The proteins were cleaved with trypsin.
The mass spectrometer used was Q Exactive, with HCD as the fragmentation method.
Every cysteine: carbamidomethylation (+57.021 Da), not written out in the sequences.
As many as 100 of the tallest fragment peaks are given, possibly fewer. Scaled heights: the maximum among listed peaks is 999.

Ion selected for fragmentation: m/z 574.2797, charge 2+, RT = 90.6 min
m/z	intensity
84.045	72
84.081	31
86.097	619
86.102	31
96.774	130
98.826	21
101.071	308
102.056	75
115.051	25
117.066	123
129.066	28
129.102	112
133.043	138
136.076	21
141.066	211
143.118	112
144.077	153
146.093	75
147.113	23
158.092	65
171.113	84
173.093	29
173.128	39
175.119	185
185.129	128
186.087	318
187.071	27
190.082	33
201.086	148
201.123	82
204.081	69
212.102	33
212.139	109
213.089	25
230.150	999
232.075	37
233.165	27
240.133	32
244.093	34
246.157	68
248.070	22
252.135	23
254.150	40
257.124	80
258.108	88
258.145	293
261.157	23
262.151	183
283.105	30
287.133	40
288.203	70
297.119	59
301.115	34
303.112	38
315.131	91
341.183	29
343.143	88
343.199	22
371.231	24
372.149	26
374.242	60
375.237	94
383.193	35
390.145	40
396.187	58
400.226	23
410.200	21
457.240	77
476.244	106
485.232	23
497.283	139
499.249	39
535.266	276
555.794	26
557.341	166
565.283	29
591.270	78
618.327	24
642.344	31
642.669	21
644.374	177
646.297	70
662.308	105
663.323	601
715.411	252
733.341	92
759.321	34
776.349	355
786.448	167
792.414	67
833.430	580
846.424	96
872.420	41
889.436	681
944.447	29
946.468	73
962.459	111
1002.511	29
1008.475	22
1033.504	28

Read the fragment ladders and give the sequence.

Precursor m/z = 574.2797, charge = 2+, neutral mass = 1146.545 Da.

y series, C-terminal residue first, counted from water plus a proton (19.018):
y1 175.119: +156.101 = R
y2 262.151: +87.032 = S
y3 375.237: +113.086 = L/I
y4 535.266: +160.029 = C(+57.02)
y5 663.323: +128.057 = Q
y7 833.430: +170.107 = a gap (could be A + V, or G + L/I, in either order)
y9 1033.504: +200.074 = a gap (could be A + E, in either order)
Spacing between the final y ion and MH+: 114.05 = a gap consistent with N, or G + G

b series (read from the N-terminus; start 1.007, a proton):
b? 115.051: +114.044 = a gap consistent with N, or G + G
b? 186.087: +71.036 = A
b? 315.131: +129.044 = E
b? 372.149: +57.018 = G
b? 485.232: +113.083 = L/I

Reading, N- to C-terminus: (114.044 Da)AEGLQCLSR (unresolved stretches are given as masses). Read L as L or I.

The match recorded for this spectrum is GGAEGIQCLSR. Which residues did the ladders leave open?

GG weighs 114.043, for the gap of 114.044.
Peptide mass: 1146.545 Da (calculated).

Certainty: 0.99
Peak identities:
m/z 84.045: imm. E-H2O
m/z 86.097: imm. L/I
m/z 101.071: imm. Q
m/z 102.056: imm. E
m/z 115.051: b(2)
m/z 133.043: imm. C(cam)
m/z 158.092: a(3)
m/z 175.119: y(1)
m/z 186.087: b(3)
m/z 258.108: int. GAE
m/z 262.151: y(2)
m/z 287.133: a(4)
m/z 297.119: b(4)-H2O
m/z 315.131: b(4)
m/z 372.149: b(5)
m/z 375.237: y(3)
m/z 457.240: a(6)
m/z 485.232: b(6)
m/z 535.266: y(4)
m/z 646.297: y(5)-NH3
m/z 663.323: y(5)
m/z 833.430: y(7)
m/z 1033.504: y(9)